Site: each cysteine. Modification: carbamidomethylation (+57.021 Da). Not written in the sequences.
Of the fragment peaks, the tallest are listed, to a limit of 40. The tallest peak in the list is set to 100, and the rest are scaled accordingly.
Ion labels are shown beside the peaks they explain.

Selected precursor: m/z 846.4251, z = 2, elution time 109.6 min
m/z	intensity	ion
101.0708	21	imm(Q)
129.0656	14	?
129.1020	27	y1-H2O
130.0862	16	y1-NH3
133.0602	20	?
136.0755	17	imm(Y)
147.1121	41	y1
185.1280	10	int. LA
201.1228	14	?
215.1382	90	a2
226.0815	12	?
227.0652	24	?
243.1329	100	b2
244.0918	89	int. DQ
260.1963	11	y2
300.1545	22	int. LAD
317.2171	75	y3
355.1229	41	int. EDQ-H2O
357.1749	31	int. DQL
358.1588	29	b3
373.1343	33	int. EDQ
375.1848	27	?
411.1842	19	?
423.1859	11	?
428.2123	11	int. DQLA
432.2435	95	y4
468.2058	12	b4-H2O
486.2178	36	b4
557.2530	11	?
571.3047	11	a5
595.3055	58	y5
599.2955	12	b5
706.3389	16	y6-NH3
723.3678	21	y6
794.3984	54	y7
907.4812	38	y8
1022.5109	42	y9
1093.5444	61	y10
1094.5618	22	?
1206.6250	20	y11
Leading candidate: IEDQLADLAQYN(deam)GLK, near certain
Chemical formula: C74H118N18O27
Theoretical neutral mass: 1690.8414 Da
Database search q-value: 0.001
Order not shown by the fragments: I1-E2

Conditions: Protein cleavage by trypsin. The spectra come from Q Exactive, and fragmentation was by HCD.